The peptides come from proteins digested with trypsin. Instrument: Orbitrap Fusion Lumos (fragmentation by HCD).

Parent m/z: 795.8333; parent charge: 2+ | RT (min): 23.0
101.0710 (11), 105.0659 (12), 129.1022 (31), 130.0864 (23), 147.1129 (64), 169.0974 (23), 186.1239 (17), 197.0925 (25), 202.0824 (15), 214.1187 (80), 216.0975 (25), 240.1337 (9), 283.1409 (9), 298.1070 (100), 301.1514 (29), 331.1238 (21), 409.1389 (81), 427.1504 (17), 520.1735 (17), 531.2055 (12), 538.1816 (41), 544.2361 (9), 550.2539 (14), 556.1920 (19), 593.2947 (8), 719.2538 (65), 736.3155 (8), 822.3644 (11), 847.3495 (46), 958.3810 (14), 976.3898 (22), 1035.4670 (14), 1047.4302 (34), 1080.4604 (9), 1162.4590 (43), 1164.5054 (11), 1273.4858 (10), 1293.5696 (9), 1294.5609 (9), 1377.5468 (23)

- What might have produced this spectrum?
    VNSQDAEKYEEC[Trioxidation]K 0.90

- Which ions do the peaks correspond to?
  [(147.1129, "y1"), (298.1070, "y2"), (427.1504, "y3"), (556.1920, "y4"), (719.2538, "y5"), (847.3495, "y6"), (976.3898, "y7"), (1047.4302, "y8"), (1162.4590, "y9"), (1377.5468, "y11"), (214.1187, "b2"), (301.1514, "b3"), (544.2361, "b5"), (1035.4670, "b9"), (1293.5696, "b11"), (129.1022, "y1-H2O"), (130.0864, "y1-NH3"), (409.1389, "y3-H2O"), (538.1816, "y4-H2O"), (958.3810, "y7-H2O"), (1273.4858, "y10-NH3"), (197.0925, "b2-NH3"), (283.1409, "b3-H2O"), (186.1239, "a2"), (202.0824, "NS internal"), (216.0975, "SQ internal"), (331.1238, "SQD internal"), (550.2539, "EKYE internal"), (101.0710, "immonium Q")]

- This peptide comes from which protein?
  Serine-repeat antigen protein 6 (SERA6, Q9TY96), residues 985 to 997.